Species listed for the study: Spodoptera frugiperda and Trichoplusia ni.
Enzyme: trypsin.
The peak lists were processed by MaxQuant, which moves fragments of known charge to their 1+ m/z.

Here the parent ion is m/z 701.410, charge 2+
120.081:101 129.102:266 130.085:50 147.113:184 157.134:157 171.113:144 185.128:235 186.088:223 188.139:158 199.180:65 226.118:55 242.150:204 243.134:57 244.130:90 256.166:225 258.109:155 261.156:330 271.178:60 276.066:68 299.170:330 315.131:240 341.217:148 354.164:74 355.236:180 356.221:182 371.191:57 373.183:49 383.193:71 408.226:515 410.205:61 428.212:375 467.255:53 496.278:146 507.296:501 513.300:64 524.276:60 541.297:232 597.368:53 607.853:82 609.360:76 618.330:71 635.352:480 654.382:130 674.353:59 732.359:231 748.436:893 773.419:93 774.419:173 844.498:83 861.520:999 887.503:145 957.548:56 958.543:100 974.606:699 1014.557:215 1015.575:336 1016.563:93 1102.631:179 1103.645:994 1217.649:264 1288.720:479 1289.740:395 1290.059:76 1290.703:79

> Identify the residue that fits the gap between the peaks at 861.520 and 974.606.
The interval measures 113.086 and matches leucine or isoleucine (L/I), residue mass 113.084.

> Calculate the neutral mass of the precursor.
With 1.00728 as the proton mass, (m/z − 1.00728) × 2 = 1400.805 Da.

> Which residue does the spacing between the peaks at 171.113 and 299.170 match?
With a residue mass of 128.059, glutamine (Q) matches the gap of 128.057.

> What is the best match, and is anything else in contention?
1. IGQELLLQVFNK (99%)

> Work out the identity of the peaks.
imm F at 120.08 | y1-H2O at 129.10 | y1-NH3 at 130.09 | y1 at 147.11 | b2 at 171.11 | internal-GQ at 186.09 | internal-LQ at 242.15 | internal-EL at 243.13 | y2-NH3 at 244.13 | internal-QE at 258.11 | y2 at 261.16 | a3 at 271.18 | b3 at 299.17 | internal-GQE at 315.13 | internal-LQV at 341.22 | internal-LLQ at 355.24 | internal-ELL at 356.22 | internal-QEL at 371.19 | y3 at 408.23 | b4-H2O at 410.21 | b4 at 428.21 | y4 at 507.30 | a5 at 513.30 | b5-NH3 at 524.28 | b5 at 541.30 | y5-NH3 at 618.33 | y5 at 635.35 | b6 at 654.38 | y6 at 748.44 | y7-NH3 at 844.50 | y7 at 861.52 | y8 at 974.61 | y9 at 1103.65 | y11 at 1288.72

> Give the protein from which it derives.
Transcription initiation factor TFIID subunit 2 (LOC118266818, A0A9R0D0T0, Spodoptera frugiperda), residues 451 to 462; the same sequence is also encoded elsewhere (other genes: 3).

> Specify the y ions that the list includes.
y1, y2, y3, y4, y5, y6, y7, y8, y9 and y11.

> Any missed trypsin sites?
No site was missed.

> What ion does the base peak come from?
The ion at m/z 861.520 is y7, corresponding to the last 7 residues (LLQVFNK), charge 1+.